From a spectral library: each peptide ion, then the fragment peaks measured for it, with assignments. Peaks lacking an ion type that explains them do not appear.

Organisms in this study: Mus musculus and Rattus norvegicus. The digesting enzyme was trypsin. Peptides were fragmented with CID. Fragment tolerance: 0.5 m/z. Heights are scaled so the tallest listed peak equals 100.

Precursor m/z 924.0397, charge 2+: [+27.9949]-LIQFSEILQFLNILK
373.23:14 "y3"
487.26:100 "y4"
488.28:21 "y4 isotope"
530.30:29 "b4"
600.42:27 "y5"
728.33:35 "b6-H2O"
746.40:12 "b6"
747.47:67 "y6"
748.51:20 "y6 isotope"
853.49:11 "y14²⁺"
859.49:63 "b7"
860.52:33 "b7 isotope"
875.50:71 "y7"
876.56:38 "y7 isotope"
972.42:57 "b8"
973.50:45 "b8 isotope"
988.71:62 "y8"
989.76:41 "y8 isotope"
1100.64:11 "b9"
1101.74:14 "y9"
1247.71:68 "b10"
1248.71:53 "b10 isotope"
1360.70:73 "b11"
Conf.: 90%

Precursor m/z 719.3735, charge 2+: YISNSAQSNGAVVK
246.11:6 "y2"
277.09:9 "b2"
345.19:17 "y3"
364.18:9 "b3"
473.28:13 "y5"
565.26:10 "b5"
572.46:34 "y12-H2O²⁺"
581.26:27 "y12²⁺"
587.32:29 "y6"
619.29:11 "b6-NH3"
636.40:8 "b6"
674.37:81 "y7"
675.33:36 "y7 isotope"
747.34:8 "b7-NH3"
764.42:8 "b7"
802.45:63 "y8"
873.43:67 "y9"
960.50:46 "y10"
1074.58:30 "y11"
1144.53:26 "y12-NH3"
1161.58:100 "y12"
1192.64:9 "b12"
1291.55:14 "b13"
Conf.: 99%